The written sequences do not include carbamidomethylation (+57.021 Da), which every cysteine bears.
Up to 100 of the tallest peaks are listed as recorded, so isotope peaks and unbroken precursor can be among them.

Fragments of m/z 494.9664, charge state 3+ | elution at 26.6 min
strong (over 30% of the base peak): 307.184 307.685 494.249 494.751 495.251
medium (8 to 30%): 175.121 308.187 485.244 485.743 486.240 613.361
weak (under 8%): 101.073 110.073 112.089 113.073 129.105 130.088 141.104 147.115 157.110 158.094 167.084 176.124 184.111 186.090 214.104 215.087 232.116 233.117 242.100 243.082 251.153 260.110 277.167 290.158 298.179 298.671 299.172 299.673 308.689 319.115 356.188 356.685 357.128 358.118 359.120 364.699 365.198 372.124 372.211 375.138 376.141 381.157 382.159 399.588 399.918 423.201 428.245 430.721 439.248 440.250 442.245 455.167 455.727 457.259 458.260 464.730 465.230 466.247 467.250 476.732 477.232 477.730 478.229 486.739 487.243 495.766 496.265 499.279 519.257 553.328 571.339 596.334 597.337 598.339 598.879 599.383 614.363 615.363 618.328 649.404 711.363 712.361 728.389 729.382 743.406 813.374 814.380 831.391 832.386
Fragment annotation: 147.115 (y1) | 598.879 (y12++) | 649.404 (y13++) | 186.090 (b2) | 130.088 (y1-NH3) | 457.259 (y4-NH3) | 423.201 (b5-H2O) | 158.094 (a2) | 458.260 (y4-NH3 isotope) | 599.383 (y12++ isotope)
Top candidate: NATPGGVVKKGEVVK (0.60)
Observed mass: 1481.877 Da

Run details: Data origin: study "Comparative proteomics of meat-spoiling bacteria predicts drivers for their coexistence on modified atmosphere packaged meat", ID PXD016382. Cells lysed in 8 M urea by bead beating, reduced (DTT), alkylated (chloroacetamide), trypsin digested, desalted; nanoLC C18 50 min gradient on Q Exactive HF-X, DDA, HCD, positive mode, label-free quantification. The sample: material: bacterial cells; medium: meat simulation medium; time: exponential growth phase. The proteins were cleaved with trypsin. Instrument: Q Exactive HF-X, HCD.